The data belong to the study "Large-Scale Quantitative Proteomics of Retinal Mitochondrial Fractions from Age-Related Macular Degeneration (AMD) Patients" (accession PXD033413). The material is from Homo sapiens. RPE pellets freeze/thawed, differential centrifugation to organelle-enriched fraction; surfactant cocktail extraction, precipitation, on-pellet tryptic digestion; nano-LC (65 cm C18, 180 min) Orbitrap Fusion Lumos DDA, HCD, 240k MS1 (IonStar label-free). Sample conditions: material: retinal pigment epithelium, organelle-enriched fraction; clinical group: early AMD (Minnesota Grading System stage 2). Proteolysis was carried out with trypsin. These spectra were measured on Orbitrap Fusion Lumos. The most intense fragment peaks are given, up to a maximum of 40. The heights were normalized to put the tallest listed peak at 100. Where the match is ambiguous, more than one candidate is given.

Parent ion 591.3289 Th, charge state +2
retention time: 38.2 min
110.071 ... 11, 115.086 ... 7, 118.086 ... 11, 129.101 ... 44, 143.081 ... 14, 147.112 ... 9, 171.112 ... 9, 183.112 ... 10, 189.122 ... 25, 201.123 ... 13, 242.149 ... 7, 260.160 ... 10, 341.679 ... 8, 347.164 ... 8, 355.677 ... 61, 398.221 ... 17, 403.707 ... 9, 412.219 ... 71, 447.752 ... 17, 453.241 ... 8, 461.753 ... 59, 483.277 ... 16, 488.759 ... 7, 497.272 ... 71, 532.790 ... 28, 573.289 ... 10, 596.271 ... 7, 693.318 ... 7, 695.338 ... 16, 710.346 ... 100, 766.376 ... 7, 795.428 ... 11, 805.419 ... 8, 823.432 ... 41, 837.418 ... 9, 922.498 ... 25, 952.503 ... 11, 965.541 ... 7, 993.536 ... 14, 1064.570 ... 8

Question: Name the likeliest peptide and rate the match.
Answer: KVETDHIVAAV
ID confidence: 0.99

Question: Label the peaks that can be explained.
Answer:
- b6, 710.35
- b9++, 497.27
- b7++, 412.22
- b6++, 355.68
- b8++, 461.75
- b7, 823.43
- b10++, 532.79
- b8, 922.50
- y2, 189.12
- internal-AA, 143.08
- b9, 993.54
- immonium H, 110.07
- y1, 118.09
- b5, 573.29
- y3, 260.16
- y2-H2O, 171.11
- b7-NH3++, 403.71
- b6-NH3++, 347.16
- b7-H2O, 805.42
- b10, 1064.57
- b8-NH3++, 453.24
- internal-AA-CO, 115.09
- y3-H2O, 242.15
- a9, 965.54
- b6-NH3, 693.32
- b9-NH3++, 488.76